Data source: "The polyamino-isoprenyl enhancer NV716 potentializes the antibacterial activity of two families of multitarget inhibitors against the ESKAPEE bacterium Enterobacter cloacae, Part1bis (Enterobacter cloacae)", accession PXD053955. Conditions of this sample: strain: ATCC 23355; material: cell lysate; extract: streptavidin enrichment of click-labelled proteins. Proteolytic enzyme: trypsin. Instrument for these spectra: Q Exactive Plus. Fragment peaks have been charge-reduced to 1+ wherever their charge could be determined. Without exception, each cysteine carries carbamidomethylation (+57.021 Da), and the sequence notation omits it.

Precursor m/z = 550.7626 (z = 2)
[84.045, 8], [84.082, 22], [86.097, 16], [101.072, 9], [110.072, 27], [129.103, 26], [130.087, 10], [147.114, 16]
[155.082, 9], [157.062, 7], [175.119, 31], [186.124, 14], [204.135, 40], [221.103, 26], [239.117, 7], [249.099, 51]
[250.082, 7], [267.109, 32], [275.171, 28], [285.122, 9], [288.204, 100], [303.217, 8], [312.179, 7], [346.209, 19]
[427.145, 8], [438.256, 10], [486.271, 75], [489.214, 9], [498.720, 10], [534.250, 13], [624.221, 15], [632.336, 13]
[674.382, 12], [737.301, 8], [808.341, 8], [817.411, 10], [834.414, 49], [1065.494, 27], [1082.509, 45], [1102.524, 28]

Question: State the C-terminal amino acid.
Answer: Lysine [K].

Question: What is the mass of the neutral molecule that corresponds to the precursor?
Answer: 1099.511 Da, where the mass equals 2 times (m/z − 1.00728).

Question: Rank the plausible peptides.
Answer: EHCSQIAAGK
Match probability: 0.99
Alternative assignments: -

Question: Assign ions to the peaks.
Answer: 84.045 (imm(E-18)), 84.082 (imm(K-17)), 86.097 (imm(L/I)), 101.072 (imm(Q)), 110.072 (imm(H)), 129.103 (y1-18), 130.087 (y1-17), 147.114 (y1), 186.124 (y2-18), 204.135 (y2), 239.117 (a2), 249.099 (b2-18), 267.109 (b2), 275.171 (y3), 346.209 (y4), 427.145 (b3), 489.214 (internal CSQI), 624.221 (b5-18), 674.382 (y7), 737.301 (b6-18), 808.341 (b7-18), 834.414 (y8)

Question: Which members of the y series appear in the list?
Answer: y1, y2, y3, y4, y7 and y8.

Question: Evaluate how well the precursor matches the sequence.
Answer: The calculated m/z comes out at 550.7613, for an error of +2.4 ppm.